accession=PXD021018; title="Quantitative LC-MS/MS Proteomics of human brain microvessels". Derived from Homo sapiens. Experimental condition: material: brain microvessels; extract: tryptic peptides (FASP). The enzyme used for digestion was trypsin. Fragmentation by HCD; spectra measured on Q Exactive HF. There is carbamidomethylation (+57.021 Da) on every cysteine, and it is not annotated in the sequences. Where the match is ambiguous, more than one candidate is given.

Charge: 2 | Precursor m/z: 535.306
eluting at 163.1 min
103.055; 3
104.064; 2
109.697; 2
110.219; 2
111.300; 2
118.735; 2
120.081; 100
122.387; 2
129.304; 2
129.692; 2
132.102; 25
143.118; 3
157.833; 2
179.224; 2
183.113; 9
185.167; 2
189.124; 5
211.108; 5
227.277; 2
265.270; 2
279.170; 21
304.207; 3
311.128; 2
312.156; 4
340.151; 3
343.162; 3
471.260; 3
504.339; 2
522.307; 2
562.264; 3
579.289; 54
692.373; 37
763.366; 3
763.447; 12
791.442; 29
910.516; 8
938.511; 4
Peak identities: F immonium at 120.081, b5 at 579.289, b6 at 692.373, b7 at 791.442, y1 at 132.102, y2 at 279.170, a7 at 763.447, a8 at 910.516, b8 at 938.511, b5-NH3 at 562.264
Top candidate: SRATYLVFL, fairly confident, 95%
PTMs: none
Elemental formula: C51H80N12O13
Theoretical neutral mass: 1068.5968 Da
Share of listed intensity explained: 79%
Bonds covered: 4 of 8
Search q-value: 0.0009
Neutral mass: 1068.597 Da